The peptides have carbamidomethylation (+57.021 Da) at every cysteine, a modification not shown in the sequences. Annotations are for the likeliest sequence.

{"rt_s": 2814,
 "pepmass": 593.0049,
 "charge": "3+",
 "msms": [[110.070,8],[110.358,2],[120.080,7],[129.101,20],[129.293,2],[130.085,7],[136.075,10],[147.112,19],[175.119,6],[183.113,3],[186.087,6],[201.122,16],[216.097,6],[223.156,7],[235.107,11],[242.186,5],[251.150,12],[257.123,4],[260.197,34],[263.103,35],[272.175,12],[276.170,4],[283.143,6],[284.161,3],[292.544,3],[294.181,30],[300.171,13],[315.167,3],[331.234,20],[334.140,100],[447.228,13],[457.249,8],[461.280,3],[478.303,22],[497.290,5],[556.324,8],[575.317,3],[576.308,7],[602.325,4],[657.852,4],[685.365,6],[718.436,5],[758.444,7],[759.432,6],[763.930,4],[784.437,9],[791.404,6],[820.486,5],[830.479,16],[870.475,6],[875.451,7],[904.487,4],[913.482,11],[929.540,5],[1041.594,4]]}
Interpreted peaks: 110.070 is imm. H | 175.119 is y1 | 223.156 is a2 | 251.150 is b2 | 457.249 is y4 | 497.290 is b9++ | 556.324 is y5 | 657.852 is y12++ | 685.365 is y6 | 718.436 is b7-H2O | 763.930 is y14++ | 784.437 is y7 | 820.486 is y15++ | 913.482 is y8
Likeliest peptide: HLVISSVKEVEVPQGR (99%)
PTMs: none
Elemental formula: C78H133N23O24
Calculated monoisotopic mass: 1775.9894 Da
Precursor error: +2.0 ppm
Matched intensity: 16%
Bonds covered: 9 of 15
Protein's organism: Toxoplasma gondii
Order not shown by the fragments: V3-I4, S5-K8, P13-G15
Probably co-isolated: ANAVAVEAAITR/2 at m/z 593.34, with 186.087 is b2 | 257.123 is b3 | 759.432 is y7 | 830.479 is y8 | 929.540 is y9

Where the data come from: Sampled organism(s): Toxoplasma gondii ME49. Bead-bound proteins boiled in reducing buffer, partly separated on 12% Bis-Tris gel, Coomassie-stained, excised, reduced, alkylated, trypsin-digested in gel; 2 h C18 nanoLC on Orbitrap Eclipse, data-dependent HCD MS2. For digestion, trypsin was used. Note that the instrument was Orbitrap Eclipse.